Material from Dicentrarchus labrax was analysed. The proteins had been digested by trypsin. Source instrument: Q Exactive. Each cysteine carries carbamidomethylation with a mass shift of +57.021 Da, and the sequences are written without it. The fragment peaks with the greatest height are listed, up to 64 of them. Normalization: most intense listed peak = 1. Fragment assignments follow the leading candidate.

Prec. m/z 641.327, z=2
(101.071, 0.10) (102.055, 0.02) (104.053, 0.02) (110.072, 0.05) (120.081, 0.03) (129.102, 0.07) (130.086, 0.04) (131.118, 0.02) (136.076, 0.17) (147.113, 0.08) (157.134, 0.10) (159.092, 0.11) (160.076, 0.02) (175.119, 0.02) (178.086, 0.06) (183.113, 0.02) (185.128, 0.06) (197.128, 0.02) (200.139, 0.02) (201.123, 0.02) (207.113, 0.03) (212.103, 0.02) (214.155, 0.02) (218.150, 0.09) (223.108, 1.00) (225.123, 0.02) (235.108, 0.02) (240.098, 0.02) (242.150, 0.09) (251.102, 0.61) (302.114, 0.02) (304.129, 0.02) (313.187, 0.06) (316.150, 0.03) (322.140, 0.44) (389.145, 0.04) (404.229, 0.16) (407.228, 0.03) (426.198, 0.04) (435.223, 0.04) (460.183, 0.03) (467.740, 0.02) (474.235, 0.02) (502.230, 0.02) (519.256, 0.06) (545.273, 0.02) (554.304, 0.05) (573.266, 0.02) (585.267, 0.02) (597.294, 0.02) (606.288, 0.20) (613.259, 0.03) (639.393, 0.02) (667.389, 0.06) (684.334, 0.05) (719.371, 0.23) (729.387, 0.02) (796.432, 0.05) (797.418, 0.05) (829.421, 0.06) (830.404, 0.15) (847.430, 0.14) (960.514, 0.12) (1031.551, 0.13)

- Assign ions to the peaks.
  y1 +K at 147.113, y2 +A at 218.150, y3 +W at 404.229, y4 +D at 519.256, y5 +S at 606.288, y6 +L at 719.371, y7 +Q at 847.430, y8 +L at 960.514, y9 +A at 1031.551, b2 +SY at 251.102, b3 +A at 322.140, b4 +L at 435.223, y1-H2O at 129.102, y1-NH3 at 130.086, y2-H2O at 200.139, y2-NH3 at 201.123, y4-NH3 at 502.230, y7-H2O at 829.421, y7-NH3 at 830.404, b3-H2O at 304.129, b5-H2O at 545.273, a2 at 223.108, a4 at 407.228, internal AL-CO at 157.134, internal AL at 185.128, internal YA-CO at 207.113, internal LQ-CO at 214.155, internal YA at 235.108, internal LQ at 242.150, internal DW at 302.114, internal ALQ at 313.187, internal LSD at 316.150, internal SDW at 389.145, internal SDWA at 460.183, immonium Q at 101.071, immonium Y at 136.076, immonium W at 159.092

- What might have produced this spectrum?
  * SYALQLSDWAK (prob. 99%)
Probable co-eluting peptide: RPQTALEQQVESMGAHLSAYTSR (4+), giving y1 at 175.119, b5 at 554.304, y5 at 597.294, b6 at 667.389, y6 at 684.334, b7 at 796.432, y7 at 797.418